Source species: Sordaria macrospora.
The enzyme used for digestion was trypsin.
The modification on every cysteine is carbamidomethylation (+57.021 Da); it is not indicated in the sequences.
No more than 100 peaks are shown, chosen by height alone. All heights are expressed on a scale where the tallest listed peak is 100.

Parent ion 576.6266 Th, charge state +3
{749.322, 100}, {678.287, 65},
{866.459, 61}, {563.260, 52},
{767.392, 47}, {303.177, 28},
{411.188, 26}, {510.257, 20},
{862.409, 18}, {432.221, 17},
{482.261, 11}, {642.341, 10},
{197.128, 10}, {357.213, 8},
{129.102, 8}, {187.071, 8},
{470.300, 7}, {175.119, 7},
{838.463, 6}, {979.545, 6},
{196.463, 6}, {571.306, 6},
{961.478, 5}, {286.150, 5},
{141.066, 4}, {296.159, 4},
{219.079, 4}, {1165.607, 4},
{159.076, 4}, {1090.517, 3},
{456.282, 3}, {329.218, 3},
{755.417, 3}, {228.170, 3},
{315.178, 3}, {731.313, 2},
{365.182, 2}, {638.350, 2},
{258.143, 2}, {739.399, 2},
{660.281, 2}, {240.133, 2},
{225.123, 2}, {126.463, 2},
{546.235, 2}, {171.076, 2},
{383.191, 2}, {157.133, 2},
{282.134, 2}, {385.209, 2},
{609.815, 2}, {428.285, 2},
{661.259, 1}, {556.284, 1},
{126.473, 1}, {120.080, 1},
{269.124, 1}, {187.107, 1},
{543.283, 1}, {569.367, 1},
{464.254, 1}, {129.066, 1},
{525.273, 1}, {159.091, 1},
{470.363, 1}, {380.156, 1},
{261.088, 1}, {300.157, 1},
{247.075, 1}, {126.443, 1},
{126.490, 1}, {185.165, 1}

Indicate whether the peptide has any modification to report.
Yes, it bears cyclisation to pyroglutamate on the N-terminus.

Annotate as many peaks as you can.
175.119 (y1), 303.177 (y2), 432.221 (y3), 563.260 (y4), 282.134 (y4^2), 678.287 (y5), 749.322 (y6), 862.409 (y7), 961.478 (y8), 1090.517 (y9), 609.815 (y10^2), 225.123 (b2), 296.159 (b3), 411.188 (b4), 510.257 (b5), 638.350 (b6), 767.392 (b7), 866.459 (b8), 979.545 (b9), 1165.607 (b11), 286.150 (y2-NH3), 546.235 (y4-NH3), 660.281 (y5-H2O), 661.259 (y5-NH3), 731.313 (y6-H2O), 197.128 (a2), 383.191 (a4), 482.261 (a5), 739.399 (a7), 838.463 (a8), 159.076 (int. AD-CO), 187.071 (int. AD), 219.079 (int. DM-CO), 228.170 (int. VK), 240.133 (int. KE-H2O), 247.075 (int. DM), 258.143 (int. KE), 261.088 (int. ME), 300.157 (int. IAD), 357.213 (int. VKE), 456.282 (int. VKEV), 470.300 (int. KEVI)

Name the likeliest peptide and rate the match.
  (-17.03)-QIADVKEVIADMEQR [0.99]

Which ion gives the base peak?
Ion y6 is the peak at m/z 749.322: the last 6 residues (ADMEQR), charge 1+.

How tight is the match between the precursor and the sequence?
Calculated m/z 576.6259 implies an error of +1.1 ppm.

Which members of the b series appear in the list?
b2, b3, b4, b5, b6, b7, b8, b9 and b11.

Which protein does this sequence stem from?
Tetratricopeptide SHNi-TPR domain-containing protein (SMACR_07816, A0A8S8ZRA2), residues 381 to 395.